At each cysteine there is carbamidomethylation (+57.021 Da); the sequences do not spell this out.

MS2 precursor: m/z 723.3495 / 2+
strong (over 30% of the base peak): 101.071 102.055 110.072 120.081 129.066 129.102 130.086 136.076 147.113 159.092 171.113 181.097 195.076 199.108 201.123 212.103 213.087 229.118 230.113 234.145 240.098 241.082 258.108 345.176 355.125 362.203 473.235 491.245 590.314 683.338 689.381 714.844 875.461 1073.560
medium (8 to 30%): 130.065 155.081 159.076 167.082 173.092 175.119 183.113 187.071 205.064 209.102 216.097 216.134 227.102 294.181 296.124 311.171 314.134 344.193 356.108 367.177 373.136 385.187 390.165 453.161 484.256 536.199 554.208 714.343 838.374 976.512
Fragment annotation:
m/z 101.071: a1+
m/z 102.055: imm(E)
m/z 129.102: y1-H2O+
m/z 130.086: y1-NH3+
m/z 147.113: y1+
m/z 159.092: imm(W)
m/z 171.113: int. PT-CO
m/z 181.097: int. PT-H2O
m/z 199.108: int. PT
m/z 201.123: int. VE-CO
m/z 213.087: int. DP
m/z 216.097: int. QS
m/z 216.134: y2-H2O+
m/z 229.118: int. VE
m/z 230.113: a2+
m/z 234.145: y2+
m/z 240.098: b2-H2O+
m/z 241.082: b2-NH3+
m/z 258.108: b2+
m/z 296.124: int. DPT-H2O
m/z 314.134: int. DPT
m/z 344.193: y3-H2O+
m/z 345.176: y3-NH3+
m/z 355.125: b3-H2O+
m/z 356.108: b3-NH3+
m/z 362.203: y3+
m/z 367.177: int. PTW-H2O
m/z 373.136: b3+
m/z 385.187: int. PTW
m/z 453.161: b4-NH3+
m/z 473.235: y4-H2O+
m/z 484.256: int. PTWV
m/z 491.245: y4+
m/z 554.208: b5-NH3+
m/z 590.314: y5+
m/z 689.381: y6+
m/z 714.343: p-H2O++
m/z 714.844: p-H2O++ isotope
m/z 838.374: b7-H2O+
m/z 875.461: y7+
m/z 976.512: y8+
m/z 1073.560: y9+
Ranked matches:
  QEDPTWVVEQSK (confidence 0.99)
PTMs: none
Molecular formula: C63H96N16O23
Cleavages seen: 10 of 11
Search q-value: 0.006
Neutral mass: 1444.684 Da
Stretches of unproven order: Q1-E2

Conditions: Cleavage enzyme: trypsin. The peptide ions were fragmented by HCD; the mass spectrometer was Q Exactive.